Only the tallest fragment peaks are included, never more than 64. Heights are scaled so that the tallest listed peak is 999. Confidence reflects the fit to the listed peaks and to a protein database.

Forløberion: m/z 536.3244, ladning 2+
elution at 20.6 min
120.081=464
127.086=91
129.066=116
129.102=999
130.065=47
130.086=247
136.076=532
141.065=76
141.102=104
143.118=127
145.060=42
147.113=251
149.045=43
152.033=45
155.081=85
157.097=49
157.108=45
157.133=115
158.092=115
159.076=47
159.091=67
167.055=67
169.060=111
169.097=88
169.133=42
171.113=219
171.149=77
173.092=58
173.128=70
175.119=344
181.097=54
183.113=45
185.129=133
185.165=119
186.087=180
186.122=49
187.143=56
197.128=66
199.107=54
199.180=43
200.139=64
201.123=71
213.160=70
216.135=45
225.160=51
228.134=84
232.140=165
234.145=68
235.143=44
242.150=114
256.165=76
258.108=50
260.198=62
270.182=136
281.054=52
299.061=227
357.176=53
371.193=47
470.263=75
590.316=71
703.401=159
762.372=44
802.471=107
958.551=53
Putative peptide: LGVVIQEVSK (confidence 99%)
Elemental formula: C48H86N12O15; Calculated mass: 1070.6336 Da; Mass error: +0.6 ppm; Share of listed intensity explained: 33%; Backbone bonds with an ion: 7 of 9; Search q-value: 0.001; Order not shown by the fragments: Q6-V8
Ion assignments: 129.102 (y1-18), 130.086 (y1-17), 143.118 (a2), 147.113 (y1), 171.113 (b2), 216.135 (y2-18), 234.145 (y2), 270.182 (b3), 590.316 (y5), 703.401 (y6), 802.471 (y7), 958.551 (y9)

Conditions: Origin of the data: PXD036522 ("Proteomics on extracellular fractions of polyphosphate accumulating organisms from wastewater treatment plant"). An enrichment culture of polyphosphate accumulating organisms (dominated by Ca. Accumulibacter and Dechloromonas) was grown in an anaerobic-aerobic sequencing batch reactor simulating enhanced biological phosphate removal. The carbon source was switched to uniformly 13C-labelled acetate for 32 cycles (8 days), and biomass was sampled at the end of aerobic phases to follow 13C incorporation into extracellular polymeric substance proteins and estimate protein turnover. Freeze-dried biomass EPS extracted in 0.1 M NaOH at 80 °C, dialysed; bead beating in B-PER/TEAB, acetone precipitation, DTT/IAA, trypsin, Oasis HLB cleanup; label-free DDA shotgun proteomics on EASY nLC 1200 with Q Exactive Plus. Sample conditions: organism: polyphosphate accumulating organism enrichment (Ca. Accumulibacter, Dechloromonas); material: extracellular polymeric substances of enrichment biomass; treatment: 13C-acetate labelling; medium: mineral medium with acetate and yeast extract; setting: anaerobic-aerobic sequencing batch reactor, end of aerobic phase; extract: alkaline EPS extraction (0.1 M NaOH, 80 °C). The digestion used trypsin. Fragmentation method: HCD.